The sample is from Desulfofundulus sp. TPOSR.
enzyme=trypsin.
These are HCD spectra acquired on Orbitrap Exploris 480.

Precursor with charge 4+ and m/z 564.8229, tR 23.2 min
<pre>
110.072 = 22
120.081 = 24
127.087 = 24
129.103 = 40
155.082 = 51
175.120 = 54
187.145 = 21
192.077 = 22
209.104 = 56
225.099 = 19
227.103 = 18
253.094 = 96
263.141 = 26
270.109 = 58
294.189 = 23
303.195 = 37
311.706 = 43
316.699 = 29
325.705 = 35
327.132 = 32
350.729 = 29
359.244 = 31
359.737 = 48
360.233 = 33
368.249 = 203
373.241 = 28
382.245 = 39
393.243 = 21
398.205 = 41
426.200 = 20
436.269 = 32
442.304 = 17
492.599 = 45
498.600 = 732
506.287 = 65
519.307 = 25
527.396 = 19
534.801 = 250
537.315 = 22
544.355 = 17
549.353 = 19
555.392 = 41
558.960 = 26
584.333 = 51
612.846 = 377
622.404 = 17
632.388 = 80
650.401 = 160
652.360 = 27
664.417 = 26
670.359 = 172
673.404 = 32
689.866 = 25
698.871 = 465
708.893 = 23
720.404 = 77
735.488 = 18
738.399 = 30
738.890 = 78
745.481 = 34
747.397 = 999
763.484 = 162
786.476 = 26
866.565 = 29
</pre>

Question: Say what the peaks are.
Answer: 110.072 Imm-H | 127.087 internal PG-CO | 155.082 internal PG | 175.120 y1 | 209.104 b2 | 227.103 internal PE | 270.109 internal PGD | 316.699 b6-H2O 2+ | 325.705 b6 2+ | 327.132 internal PGDG | 373.241 b7-H2O 2+ | 382.245 b7 2+ | 393.243 y7 2+ | 426.200 internal PGDGV | 436.269 b4 | 442.304 internal KVTL | 498.600 y15 3+ | 506.287 y9 2+ | 519.307 b5-H2O | 534.801 y10 2+ | 537.315 b5 | 584.333 y11 2+ | 612.846 y12 2+ | 622.404 a6 | 632.388 b6-H2O | 650.401 b6 | 670.359 y13 2+ | 689.866 y14-H2O 2+ | 698.871 y14 2+ | 735.488 a7 | 738.399 y15-H2O 2+ | 738.890 y15-NH3 2+ | 745.481 b7-H2O | 747.397 y15 2+ | 763.484 b7

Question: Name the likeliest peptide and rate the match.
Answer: AHKVTLIPGDGVGPEIAQAARR, probability 99%

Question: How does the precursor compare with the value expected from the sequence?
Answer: The calculated m/z is 564.8197, so the error is +5.6 ppm.